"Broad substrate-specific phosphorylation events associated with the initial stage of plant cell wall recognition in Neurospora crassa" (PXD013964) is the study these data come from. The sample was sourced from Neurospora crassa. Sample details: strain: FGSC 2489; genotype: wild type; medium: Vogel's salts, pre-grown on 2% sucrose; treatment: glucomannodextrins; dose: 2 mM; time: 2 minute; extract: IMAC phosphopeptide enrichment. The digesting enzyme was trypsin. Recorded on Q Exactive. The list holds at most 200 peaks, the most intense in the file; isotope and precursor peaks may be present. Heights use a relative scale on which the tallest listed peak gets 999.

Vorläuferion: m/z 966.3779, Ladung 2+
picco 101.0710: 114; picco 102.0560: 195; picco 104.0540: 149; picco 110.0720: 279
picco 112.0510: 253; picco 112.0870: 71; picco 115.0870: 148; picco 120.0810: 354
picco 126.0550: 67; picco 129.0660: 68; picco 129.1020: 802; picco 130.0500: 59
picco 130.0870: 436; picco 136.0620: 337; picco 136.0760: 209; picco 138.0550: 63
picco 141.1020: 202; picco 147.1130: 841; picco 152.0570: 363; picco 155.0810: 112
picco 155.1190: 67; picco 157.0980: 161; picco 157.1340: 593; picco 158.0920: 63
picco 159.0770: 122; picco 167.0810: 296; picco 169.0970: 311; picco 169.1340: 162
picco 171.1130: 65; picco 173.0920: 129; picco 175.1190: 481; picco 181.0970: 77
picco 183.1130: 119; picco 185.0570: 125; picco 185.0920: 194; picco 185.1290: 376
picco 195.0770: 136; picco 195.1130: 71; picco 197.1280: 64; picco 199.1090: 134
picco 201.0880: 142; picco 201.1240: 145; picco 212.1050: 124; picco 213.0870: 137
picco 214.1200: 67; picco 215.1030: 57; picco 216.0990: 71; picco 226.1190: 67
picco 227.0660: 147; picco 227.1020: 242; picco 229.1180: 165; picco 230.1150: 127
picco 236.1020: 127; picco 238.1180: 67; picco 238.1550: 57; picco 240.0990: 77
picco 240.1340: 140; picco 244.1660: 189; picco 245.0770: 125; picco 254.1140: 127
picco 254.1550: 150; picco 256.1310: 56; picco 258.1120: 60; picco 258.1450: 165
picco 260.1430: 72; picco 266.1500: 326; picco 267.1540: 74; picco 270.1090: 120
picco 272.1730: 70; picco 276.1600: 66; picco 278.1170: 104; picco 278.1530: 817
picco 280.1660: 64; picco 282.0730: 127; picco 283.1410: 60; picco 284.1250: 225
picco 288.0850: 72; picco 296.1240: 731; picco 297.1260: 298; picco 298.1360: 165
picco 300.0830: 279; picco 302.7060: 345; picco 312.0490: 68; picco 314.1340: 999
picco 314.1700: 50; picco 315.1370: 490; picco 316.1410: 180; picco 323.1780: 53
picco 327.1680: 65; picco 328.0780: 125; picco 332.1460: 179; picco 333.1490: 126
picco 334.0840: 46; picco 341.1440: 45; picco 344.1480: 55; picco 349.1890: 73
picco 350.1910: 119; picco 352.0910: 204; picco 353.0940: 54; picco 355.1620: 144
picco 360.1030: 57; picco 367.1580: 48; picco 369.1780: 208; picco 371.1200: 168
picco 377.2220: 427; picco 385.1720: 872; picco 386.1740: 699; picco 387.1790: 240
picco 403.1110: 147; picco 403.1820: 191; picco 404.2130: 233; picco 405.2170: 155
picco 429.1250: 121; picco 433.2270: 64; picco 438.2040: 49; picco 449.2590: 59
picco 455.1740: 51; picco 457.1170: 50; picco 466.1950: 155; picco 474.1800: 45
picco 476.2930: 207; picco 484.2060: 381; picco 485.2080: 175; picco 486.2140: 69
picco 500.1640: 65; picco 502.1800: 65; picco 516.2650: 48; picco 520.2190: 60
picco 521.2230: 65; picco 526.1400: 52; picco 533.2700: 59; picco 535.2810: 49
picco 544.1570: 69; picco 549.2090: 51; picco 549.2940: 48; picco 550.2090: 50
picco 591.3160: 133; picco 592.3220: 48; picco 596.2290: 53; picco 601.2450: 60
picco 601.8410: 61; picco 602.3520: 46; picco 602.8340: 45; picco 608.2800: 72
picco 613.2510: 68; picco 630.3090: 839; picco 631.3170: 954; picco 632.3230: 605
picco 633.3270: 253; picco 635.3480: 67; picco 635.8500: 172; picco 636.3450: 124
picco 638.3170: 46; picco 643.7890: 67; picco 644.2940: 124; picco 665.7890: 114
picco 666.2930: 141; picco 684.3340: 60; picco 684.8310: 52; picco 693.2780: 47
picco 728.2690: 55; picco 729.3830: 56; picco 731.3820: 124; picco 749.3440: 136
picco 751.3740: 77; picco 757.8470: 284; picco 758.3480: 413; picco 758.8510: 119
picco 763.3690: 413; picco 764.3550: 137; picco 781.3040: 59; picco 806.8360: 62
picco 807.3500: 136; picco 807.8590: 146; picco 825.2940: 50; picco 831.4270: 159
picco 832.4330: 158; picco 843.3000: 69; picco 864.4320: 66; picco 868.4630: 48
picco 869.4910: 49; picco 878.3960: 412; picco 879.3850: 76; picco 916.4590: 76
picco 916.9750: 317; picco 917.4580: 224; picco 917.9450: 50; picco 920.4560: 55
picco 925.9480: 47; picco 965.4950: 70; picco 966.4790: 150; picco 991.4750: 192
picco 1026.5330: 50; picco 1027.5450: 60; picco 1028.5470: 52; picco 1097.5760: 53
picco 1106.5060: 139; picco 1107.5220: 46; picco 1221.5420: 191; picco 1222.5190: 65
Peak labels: 102.0560 imm E, 104.0540 imm M, 129.1020 y1-H2O, 130.0870 y1-NH3, 147.1130 y1, 157.1340 a2, 185.1290 b2, 254.1550 b3-H3PO4, 260.1430 y2-H2O, 278.1530 y2, 288.0850 DGD internal, 314.1700 DVV internal, 344.1480 DDL internal, 360.1030 DDE internal, 369.1780 b4-H3PO4, 377.2220 y3, 403.1110 DGDD internal, 476.2930 y4, 484.2060 b5-H3PO4, 485.2080 b5-H3PO4 isotope, 486.2140 b5-H3PO4 2nd isotope, 591.3160 y5, 592.3220 y5 isotope, 613.2510 b6-H3PO4, 728.2690 b7-H3PO4, 763.3690 y7, 843.3000 b8-H3PO4, 878.3960 y8, 991.4750 y9, 1106.5060 y10, 1221.5420 y11
Likeliest peptide: LAS[+79.9663]DDEDDLDGDDVVMK
Match confidence: 0.99
Other contenders: n/a
Modified residues: phosphorylation on S3
Chemical formula: C74H119N18O38PS
Calculated mass: 1930.7391 Da
Mass error: +1.1 ppm
Share of listed intensity explained: 24%
Bond coverage: 11 of 16
From protein: DNA topoisomerase 2 (NCU06338, V5IMJ3)
Organism: Neurospora crassa
Observed mass: 1930.741 Da